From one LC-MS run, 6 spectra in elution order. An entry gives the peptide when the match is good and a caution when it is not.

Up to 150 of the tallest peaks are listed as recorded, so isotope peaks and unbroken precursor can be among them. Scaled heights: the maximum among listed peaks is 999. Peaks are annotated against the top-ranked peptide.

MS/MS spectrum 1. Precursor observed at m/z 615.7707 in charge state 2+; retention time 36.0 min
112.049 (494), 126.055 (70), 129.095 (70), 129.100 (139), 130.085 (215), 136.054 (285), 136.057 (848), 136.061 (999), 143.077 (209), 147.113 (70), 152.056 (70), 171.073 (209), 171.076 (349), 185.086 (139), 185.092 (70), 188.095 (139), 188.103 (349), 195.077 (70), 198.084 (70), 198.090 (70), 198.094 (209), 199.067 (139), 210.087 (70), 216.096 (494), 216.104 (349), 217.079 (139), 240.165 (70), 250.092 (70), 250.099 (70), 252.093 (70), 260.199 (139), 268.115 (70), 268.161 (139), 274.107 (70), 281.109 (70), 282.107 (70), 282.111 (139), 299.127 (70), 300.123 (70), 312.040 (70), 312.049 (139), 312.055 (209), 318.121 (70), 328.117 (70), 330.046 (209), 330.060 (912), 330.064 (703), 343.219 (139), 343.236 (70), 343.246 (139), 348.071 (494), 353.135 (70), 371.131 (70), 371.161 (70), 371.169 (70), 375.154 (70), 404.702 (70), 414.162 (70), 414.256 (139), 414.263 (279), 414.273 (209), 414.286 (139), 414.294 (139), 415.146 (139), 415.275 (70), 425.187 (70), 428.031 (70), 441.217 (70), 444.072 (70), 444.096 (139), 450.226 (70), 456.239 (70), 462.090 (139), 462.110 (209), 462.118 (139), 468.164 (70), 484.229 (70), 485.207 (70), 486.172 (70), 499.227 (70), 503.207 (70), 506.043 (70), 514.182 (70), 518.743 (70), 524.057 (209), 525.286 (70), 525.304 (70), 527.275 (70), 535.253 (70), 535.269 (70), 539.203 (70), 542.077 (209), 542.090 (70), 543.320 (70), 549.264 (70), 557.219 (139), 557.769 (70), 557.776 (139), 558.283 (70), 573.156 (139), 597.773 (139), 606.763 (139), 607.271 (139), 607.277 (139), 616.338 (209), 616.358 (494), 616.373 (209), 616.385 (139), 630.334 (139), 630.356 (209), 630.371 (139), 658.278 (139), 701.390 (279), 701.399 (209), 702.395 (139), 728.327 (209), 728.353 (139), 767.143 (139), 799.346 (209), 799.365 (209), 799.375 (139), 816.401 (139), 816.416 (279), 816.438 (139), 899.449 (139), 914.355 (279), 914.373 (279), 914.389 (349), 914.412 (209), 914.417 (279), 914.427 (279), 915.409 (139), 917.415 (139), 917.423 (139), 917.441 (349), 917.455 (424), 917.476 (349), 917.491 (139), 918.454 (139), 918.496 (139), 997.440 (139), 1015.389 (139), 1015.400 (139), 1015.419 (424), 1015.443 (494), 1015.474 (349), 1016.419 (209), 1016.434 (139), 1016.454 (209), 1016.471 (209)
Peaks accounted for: y1-NH3+ (130.085); y1+ (147.113); a2+ (188.103); b2-H2O+ (198.084); b2+ (216.096); y2+ (260.199); internal DAS (274.107); b3-NH3+ (300.123); y3-H3PO4+ (343.236); internal TDAS (375.154); b4-H2O+ (414.162); y4-H3PO4+ (414.273); b4-NH3+ (415.146); y3+ (441.217); b5-H2O+ (485.207); y9-H2O++ (499.227); b5+ (503.207); y5-H3PO4+ (543.320); parent-H2O++ (606.763); y6-H3PO4+ (630.356); y7-H3PO4+ (701.390); y7-H3PO4+ isotope (702.395); y6+ (728.327); y7+ (799.365); y8-H3PO4+ (816.416); y8+ (914.389); y9-H3PO4+ (917.455); y9-H3PO4+ isotope (918.454); y9-H2O+ (997.440); y9+ (1015.443)
First choice: NTTDASEAT(ph)IK
P(correct): 85%
Next best: NTTDAS(ph)EATIK (10%)
Chemical formula: C46H80N13O24P; Monoisotopic mass: 1229.5177 Da; Residues whose order the peaks leave open: N1-T2, S6-A8

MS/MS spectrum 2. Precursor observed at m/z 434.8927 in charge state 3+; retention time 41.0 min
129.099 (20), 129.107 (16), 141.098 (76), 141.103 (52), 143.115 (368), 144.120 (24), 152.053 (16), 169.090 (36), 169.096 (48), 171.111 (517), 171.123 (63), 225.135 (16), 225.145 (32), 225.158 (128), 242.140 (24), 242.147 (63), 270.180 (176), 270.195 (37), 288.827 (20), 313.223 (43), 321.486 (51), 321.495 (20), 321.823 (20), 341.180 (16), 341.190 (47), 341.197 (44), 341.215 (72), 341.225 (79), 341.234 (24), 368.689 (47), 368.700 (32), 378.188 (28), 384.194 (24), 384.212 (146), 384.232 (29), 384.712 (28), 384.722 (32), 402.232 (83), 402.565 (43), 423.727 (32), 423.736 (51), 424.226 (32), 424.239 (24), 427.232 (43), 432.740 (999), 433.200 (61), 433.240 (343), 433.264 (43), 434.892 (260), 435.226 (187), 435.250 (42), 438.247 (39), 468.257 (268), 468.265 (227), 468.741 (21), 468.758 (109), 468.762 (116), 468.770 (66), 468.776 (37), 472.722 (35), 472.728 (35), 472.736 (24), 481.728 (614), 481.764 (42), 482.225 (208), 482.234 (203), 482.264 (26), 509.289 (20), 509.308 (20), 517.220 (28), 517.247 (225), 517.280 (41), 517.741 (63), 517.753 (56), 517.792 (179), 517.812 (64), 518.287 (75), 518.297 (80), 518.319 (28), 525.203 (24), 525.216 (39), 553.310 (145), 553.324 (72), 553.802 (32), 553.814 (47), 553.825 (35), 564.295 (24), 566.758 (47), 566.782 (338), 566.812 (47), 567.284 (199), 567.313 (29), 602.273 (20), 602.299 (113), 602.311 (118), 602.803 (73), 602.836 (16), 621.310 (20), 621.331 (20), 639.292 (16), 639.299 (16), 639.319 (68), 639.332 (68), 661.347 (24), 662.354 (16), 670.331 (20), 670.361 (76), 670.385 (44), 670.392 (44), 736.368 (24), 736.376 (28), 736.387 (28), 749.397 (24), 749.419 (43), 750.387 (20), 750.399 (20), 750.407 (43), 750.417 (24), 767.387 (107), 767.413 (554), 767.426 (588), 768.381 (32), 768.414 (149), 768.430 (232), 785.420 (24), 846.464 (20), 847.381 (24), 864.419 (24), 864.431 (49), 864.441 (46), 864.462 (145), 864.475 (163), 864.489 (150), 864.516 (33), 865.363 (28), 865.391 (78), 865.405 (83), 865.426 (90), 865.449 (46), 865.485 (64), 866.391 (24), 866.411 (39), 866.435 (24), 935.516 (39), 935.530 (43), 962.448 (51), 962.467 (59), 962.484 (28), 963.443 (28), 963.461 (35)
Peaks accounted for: internal AP-CO (141.103); a2+ (143.115); a2+ isotope (144.120); internal AP (169.096); b2+ (171.111); b3+ (270.180); a4+ (313.223); b4+ (341.215); y11+++ (378.188); y8-H3PO4++ (384.212); y8-H3PO4++ isotope (384.712); parent-H3PO4+++ (402.232); parent-H3PO4+++ isotope (402.565); y5-H3PO4+ (427.232); y9-H3PO4++ (432.740); y8++ (433.200); y9-H3PO4++ isotope (433.240); parent+++ (434.892); parent+++ isotope (435.226); internal PPSR (438.247); y10-H3PO4++ (468.257); y10-H3PO4++ isotope (468.758); y9-H2O++ (472.722); y9++ (481.728); y9++ isotope (482.234); y10++ (517.247); y10++ isotope (517.753); y11-H3PO4++ (517.792); y11-H3PO4++ isotope (518.297); y5+ (525.203); y12-H3PO4++ (553.310); y12-H3PO4++ isotope (553.814); y11++ (566.782); y11++ isotope (567.284); y12++ (602.299); y12++ isotope (602.803); y7-H3PO4+ (670.361); y8-H3PO4+ (767.413); y8-H3PO4+ isotope (768.414); y8-H2O+ (847.381); y9-H3PO4+ (864.462); y8+ (865.391); y10-H3PO4+ (935.516); y9+ (962.448)
First choice: VAVAPPSRPGS(ph)GK
P(correct): 95%
Chemical formula: C53H92N17O19P; Monoisotopic mass: 1301.6493 Da; Residues whose order the peaks leave open: P6-R8, P9-K13

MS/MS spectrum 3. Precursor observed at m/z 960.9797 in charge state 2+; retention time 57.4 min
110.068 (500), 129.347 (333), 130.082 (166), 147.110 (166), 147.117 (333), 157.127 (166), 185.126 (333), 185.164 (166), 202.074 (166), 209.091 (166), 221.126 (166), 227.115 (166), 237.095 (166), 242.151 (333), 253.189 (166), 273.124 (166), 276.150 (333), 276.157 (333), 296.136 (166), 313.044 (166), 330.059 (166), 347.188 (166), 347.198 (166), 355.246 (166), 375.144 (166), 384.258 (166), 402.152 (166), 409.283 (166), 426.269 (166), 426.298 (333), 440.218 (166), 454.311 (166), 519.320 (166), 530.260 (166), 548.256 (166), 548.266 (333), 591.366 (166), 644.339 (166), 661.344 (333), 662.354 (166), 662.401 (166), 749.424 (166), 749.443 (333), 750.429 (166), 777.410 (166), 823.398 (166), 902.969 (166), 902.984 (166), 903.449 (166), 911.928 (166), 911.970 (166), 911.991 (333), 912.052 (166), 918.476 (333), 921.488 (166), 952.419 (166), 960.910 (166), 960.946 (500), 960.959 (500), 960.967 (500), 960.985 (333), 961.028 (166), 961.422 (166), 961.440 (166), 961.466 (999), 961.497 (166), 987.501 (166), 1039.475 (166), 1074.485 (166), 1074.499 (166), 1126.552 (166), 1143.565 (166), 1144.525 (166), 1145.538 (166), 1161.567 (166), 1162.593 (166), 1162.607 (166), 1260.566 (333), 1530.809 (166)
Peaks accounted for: y1+ (147.110); b2+ (185.126); internal GLA (242.151); y2+ (276.157); internal AHS (296.136); y3+ (347.188); b5+ (454.311); y5-H2O+ (530.260); y5+ (548.266); y6+ (661.344); b7+ (662.401); b8+ (749.424); b17++ (823.398); parent-H3PO4++ (911.970); parent++ (960.959); b11+ (1074.499); b12+ (1145.538); b13-H3PO4+ (1162.593); b13+ (1260.566)
First choice: ALVGLAHSS(ph)SAADISNAEK
P(correct): 50%
Next best: ALVGLAHS(ph)SSAADISNAEK (25%); ALVGLAHSSS(ph)AADISNAEK (15%)

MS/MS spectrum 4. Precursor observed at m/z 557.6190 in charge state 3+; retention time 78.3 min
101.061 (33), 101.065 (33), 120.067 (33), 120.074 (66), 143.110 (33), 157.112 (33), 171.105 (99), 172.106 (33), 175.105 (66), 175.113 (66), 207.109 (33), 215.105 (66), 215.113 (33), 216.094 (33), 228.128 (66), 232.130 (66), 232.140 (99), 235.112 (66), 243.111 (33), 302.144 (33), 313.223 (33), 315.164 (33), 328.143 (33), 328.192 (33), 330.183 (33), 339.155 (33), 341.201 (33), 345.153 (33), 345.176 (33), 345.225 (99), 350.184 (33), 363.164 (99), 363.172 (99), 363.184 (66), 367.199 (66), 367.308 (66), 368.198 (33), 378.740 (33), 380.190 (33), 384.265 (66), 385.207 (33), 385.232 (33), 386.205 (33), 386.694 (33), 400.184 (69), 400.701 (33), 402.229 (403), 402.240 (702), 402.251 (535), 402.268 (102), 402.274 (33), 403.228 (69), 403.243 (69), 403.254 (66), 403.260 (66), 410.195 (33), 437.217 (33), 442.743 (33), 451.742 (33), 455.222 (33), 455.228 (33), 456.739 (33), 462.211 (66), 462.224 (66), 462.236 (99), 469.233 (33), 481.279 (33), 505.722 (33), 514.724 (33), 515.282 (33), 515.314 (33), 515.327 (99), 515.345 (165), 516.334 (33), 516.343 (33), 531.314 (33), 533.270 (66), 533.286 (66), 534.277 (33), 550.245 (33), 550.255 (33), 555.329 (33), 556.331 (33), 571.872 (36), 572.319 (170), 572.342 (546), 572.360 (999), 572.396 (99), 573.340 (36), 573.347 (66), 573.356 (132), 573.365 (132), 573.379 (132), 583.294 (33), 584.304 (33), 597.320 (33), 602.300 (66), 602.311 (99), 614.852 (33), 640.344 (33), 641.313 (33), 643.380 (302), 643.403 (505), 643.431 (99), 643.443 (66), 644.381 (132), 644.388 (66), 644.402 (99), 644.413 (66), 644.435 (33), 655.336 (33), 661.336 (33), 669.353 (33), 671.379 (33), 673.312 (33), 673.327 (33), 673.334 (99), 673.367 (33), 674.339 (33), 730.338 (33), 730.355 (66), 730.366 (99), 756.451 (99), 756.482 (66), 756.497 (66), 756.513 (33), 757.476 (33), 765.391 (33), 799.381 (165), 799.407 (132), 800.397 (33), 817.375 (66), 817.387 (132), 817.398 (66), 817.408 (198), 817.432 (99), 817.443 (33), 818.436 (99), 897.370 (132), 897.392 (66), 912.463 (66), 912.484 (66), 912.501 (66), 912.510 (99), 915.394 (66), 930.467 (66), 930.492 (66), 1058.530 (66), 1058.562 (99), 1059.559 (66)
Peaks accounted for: a2+ (207.109); y2-NH3+ (215.113); y2+ (232.140); b2+ (235.112); internal SQV (315.164); y3-NH3+ (328.192); b3-H2O+ (345.153); y3+ (345.225); b3+ (363.164); y8++ (378.740); internal SQVA (386.205); y4+ (402.251); b4+ (462.236); y5+ (515.327); y5+ isotope (516.334); b5+ (533.270); b5+ isotope (534.277); y6-NH3+ (555.329); y6+ (572.360); b6-H3PO4+ (602.300); y7+ (643.380); b7-H3PO4+ (673.334); b7-H3PO4+ isotope (674.339); b8-H3PO4+ (730.355); y8+ (756.482); b9-H3PO4+ (817.387); b10-H3PO4+ (930.467); b12-H3PO4+ (1058.530)
First choice: FSQVAS(ph)AGSLAGLGLGR
P(correct): 85%
Next best: FSQVASAGS(ph)LAGLGLGR (10%)
Chemical formula: C69H116N21O25P; Monoisotopic mass: 1669.8189 Da; Residues whose order the peaks leave open: F1-S2, S6-S9, G16-R17

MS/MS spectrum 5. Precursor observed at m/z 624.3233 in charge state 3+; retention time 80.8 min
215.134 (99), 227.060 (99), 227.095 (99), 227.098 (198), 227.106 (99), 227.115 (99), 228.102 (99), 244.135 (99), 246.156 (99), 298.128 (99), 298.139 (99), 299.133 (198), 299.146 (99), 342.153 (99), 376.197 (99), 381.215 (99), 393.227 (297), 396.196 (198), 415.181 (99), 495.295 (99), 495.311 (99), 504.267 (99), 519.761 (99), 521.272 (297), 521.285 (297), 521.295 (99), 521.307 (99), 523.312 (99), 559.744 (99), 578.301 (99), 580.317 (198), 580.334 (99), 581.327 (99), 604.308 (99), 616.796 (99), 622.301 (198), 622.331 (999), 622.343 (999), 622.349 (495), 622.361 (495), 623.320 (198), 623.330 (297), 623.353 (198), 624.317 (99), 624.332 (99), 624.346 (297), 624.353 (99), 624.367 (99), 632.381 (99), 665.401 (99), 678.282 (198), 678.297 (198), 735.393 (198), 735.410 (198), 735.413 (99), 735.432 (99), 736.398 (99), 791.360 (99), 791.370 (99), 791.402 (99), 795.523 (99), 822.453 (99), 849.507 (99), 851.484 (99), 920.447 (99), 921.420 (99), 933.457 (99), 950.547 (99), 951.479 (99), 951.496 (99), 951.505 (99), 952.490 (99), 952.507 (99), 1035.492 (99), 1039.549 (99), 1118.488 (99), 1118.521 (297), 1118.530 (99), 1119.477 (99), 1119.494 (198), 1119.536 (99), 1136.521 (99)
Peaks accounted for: b2-NH3+ (227.115); y2+ (246.156); y3-NH3+ (376.197); y3+ (393.227); b7++ (396.196); internal GLED (415.181); y4-NH3+ (504.267); b10-H3PO4++ (519.761); y4+ (521.285); b10-H2O++ (559.744); b6-H3PO4+ (580.317); y5+ (622.331); b6+ (678.297); y6+ (735.413); b7+ (791.370); b8-H3PO4+ (822.453); y8+ (951.496); y8+ isotope (952.507); b10-H2O+ (1118.488); b10-NH3+ (1119.477); b10+ (1136.521)
First choice: SRPS(ph)LGLEDTITQFAR
P(correct): 80%
Next best: S(ph)RPSLGLEDTITQFAR (10%)

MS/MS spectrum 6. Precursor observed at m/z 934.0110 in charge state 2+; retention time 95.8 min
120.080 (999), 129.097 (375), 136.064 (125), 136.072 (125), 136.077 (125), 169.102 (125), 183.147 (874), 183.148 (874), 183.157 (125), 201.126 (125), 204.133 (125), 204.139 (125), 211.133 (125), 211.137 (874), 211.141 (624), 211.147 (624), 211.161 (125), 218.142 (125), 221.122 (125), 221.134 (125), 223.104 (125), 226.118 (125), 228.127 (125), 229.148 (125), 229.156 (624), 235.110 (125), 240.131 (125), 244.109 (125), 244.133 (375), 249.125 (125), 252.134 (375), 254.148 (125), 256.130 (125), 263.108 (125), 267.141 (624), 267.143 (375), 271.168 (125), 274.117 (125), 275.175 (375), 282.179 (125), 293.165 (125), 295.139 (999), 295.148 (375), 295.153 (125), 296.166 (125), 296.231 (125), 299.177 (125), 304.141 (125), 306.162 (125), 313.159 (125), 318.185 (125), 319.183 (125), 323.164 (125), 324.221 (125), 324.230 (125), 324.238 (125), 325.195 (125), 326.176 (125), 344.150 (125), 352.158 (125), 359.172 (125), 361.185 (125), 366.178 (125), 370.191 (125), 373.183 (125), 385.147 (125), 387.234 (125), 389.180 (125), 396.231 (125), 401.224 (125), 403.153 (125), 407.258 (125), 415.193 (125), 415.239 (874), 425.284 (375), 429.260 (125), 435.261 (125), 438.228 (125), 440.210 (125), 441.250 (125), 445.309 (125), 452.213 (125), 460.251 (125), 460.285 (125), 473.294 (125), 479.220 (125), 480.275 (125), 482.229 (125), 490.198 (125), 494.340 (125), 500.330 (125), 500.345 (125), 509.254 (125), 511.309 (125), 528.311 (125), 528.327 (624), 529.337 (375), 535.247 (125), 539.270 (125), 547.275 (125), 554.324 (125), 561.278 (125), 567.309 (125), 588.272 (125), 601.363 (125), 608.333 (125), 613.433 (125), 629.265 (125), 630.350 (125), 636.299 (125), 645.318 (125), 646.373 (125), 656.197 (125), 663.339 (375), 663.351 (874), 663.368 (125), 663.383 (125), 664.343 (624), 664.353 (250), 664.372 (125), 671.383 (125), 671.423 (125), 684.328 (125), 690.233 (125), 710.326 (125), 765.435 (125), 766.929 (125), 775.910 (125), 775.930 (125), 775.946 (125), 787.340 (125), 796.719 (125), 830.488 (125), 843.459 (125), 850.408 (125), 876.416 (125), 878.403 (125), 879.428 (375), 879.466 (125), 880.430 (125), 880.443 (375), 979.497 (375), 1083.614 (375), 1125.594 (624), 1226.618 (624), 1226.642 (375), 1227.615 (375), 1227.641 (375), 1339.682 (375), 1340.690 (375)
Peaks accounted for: imm(F) (120.080); imm(Y) (136.077); y2+ (204.133); internal TPG (256.130); y3+ (275.175); b3+ (318.185); internal LPI (324.230); b4+ (415.239); y4+ (438.228); y9++ (440.210); a5+ (500.330); b5+ (528.327); y7+ (663.351); internal PIITFV (671.423); y9+ (879.428); y9+ isotope (880.430); y12+ (1226.618); y12+ isotope (1227.615); y13+ (1339.682); y13+ isotope (1340.690)
First choice: FGLPIITFVDTPGAYAGK
P(correct): 99%
Chemical formula: C90H135N19O24; Monoisotopic mass: 1865.9927 Da; Residues whose order the peaks leave open: F1-L3, T7-V9, D10-T11, P12-A14, G17-K18

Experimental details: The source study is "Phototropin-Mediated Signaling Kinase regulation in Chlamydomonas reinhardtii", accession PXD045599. The sample derives from Chlamydomonas reinhardtii. Phosphoproteomics of Chlamydomonas reinhardtii wild type and phototropin mutant cells to find kinases in the phototropin signaling pathway. Cells were dark acclimated and then exposed to blue light. For digestion, trypsin was used. Acquisition instrument: TripleTOF 5600.